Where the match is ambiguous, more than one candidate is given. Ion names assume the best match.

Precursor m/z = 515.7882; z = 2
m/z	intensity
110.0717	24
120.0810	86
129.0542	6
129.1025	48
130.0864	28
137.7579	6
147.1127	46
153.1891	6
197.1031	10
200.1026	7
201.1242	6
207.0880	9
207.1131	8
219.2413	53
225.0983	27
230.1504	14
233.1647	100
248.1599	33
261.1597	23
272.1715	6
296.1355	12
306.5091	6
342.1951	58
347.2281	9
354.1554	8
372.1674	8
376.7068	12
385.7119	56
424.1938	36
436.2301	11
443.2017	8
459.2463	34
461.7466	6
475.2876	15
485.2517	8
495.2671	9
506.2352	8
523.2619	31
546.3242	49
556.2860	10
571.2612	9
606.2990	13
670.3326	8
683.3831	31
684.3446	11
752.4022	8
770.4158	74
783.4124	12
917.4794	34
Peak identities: 147.11 = y1, 248.16 = y2, 347.23 = y3, 475.29 = y4, 546.32 = y5, 683.38 = y6, 342.20 = y6^2, 770.42 = y7, 385.71 = y7^2, 917.48 = y8, 459.25 = y8^2, 261.16 = b2, 485.25 = b4, 556.29 = b5, 684.34 = b6, 783.41 = b7, 129.10 = y1-H2O, 130.09 = y1-NH3, 230.15 = y2-H2O, 752.40 = y7-H2O, 376.71 = y7-H2O^2, 233.16 = a2, 197.10 = internal-SH-CO, 200.10 = internal-AQ, 201.12 = internal-VT, 207.09 = internal-SH-H2O, 225.10 = internal-SH, 296.14 = internal-SHA, 354.16 = internal-FSH-H2O, 372.17 = internal-FSH, 424.19 = internal-SHAQ, 436.23 = internal-HAQV, 443.20 = internal-FSHA, 110.07 = immonium H, 120.08 = immonium F
Possible identities: {"IFSHAQVTK": 0.99}
Modified residues: none
Elemental formula: C47H75N13O13
Monoisotopic mass: 1029.5607 Da
Intensity explained: 85%
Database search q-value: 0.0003
Protein's organism: Mus musculus
Neutral mass: 1029.562 Da
Specificity: one end was not made by the enzyme
Stretches of unproven order: none

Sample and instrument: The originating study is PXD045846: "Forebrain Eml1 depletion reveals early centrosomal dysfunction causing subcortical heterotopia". organism=Mus musculus. The study maps the proximity interactome of EML1, a gene linked to subcortical heterotopia, and how it changes with the heterotopia-associated T243A mutation. Neuro2A cells expressing BioID-tagged wild-type EML1 or EML1 T243A, or untransfected control cells, were labelled with biotin, and biotinylated proteins were enriched on streptavidin and identified by LC-MS/MS in three independent sets. The sample: strain: Neuro2A; material: cells; genotype: BioID-EML1 wild type; treatment: biotin; dose: 0.05 mM; extract: streptavidin pull-down of biotinylated proteins. The sample was digested using trypsin. The spectra come from Q Exactive, and fragmentation was by HCD.